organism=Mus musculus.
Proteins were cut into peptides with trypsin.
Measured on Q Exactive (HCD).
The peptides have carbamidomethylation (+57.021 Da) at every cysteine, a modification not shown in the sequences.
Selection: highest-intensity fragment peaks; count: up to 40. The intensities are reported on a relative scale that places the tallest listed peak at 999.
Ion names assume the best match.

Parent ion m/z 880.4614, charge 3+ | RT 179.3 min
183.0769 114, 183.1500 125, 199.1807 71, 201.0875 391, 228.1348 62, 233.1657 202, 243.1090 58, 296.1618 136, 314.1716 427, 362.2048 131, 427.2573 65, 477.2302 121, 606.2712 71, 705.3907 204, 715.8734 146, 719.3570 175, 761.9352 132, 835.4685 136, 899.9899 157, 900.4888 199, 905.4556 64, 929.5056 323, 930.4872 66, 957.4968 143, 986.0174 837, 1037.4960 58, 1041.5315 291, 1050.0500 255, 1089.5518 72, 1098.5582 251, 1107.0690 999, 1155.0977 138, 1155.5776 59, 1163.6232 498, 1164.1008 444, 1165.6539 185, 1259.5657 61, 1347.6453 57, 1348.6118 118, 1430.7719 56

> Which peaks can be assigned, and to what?
362.2048	y_3 +SQK
477.2302	y_4 +D
606.2712	y_5 +E
719.3570	y_6 +I
929.5056	y_8 +PI
705.3907	y_13++
761.9352	y_14++ +L
835.4685	y_15++ +F
899.9899	y_16++ +E
957.4968	y_17++ +D
986.0174	y_18++ +G
1050.0500	y_19++ +Q
1107.0690	y_20++ +N
1163.6232	y_21++ +L
201.0875	b_2 +EA
314.1716	b_3 +L
427.2573	b_4 +L
1041.5315	y_19-NH3++
1098.5582	y_20-NH3++
1155.0977	y_21-NH3++
183.0769	b_2-H2O
296.1618	b_3-H2O
228.1348	int(LN)
243.1090	int(NQ)
900.4888	y_16++ M+1

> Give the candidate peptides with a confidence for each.
1) EALLNQGDEFLGRGPLPIIEDSQK | 0.99

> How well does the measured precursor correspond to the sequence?
Using the theoretical m/z of 880.4607, one obtains an error of +0.8 ppm.

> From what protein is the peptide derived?
Cytochrome P450 2C44 (Cyp2c23, E9Q5K4), residues 89 to 112.